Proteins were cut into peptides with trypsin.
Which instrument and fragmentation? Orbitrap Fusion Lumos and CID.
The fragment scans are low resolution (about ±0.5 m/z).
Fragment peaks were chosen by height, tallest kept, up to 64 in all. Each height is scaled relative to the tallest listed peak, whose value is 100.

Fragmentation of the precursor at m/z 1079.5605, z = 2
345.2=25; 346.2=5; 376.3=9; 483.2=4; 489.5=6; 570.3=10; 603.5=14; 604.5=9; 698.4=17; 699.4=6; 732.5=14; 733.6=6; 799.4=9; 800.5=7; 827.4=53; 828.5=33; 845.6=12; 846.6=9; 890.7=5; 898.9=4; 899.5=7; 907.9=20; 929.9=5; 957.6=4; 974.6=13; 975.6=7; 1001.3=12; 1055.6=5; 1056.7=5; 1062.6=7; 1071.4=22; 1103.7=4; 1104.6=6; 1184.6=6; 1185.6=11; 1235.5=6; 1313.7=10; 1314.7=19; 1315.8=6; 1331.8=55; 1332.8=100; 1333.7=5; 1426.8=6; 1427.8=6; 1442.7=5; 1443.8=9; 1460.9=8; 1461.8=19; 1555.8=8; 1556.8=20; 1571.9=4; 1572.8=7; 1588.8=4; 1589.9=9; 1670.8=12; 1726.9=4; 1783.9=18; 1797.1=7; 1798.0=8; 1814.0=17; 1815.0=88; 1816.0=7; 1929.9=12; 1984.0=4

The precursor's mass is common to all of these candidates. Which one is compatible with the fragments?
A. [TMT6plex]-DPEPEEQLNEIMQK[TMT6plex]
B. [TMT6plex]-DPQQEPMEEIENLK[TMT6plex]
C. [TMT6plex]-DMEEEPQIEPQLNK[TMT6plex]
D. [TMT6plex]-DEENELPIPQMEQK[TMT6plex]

The answer is B.

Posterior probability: 0.99
Ions assigned:
376.3 y1
489.5 y2
603.5 y3
732.5 y4
845.6 y5
974.6 y6
1103.7 y7
1331.8 y9
1460.9 y10
1588.8 y11
1814.0 y13
907.9 y13++
345.2 b1
570.3 b3
698.4 b4
827.4 b5
1055.6 b7
1184.6 b8
1313.7 b9
1426.8 b10
1555.8 b11
957.6 y6-NH3
1314.7 y9-NH3
1442.7 y10-H2O
1443.8 y10-NH3
1571.9 y11-NH3
799.4 a5
1071.4 p-NH3++
699.4 b4 M+1
733.6 y4 M+1
828.5 b5 M+1
975.6 y6 M+1
1315.8 y9-NH3 M+1
1427.8 b10 M+1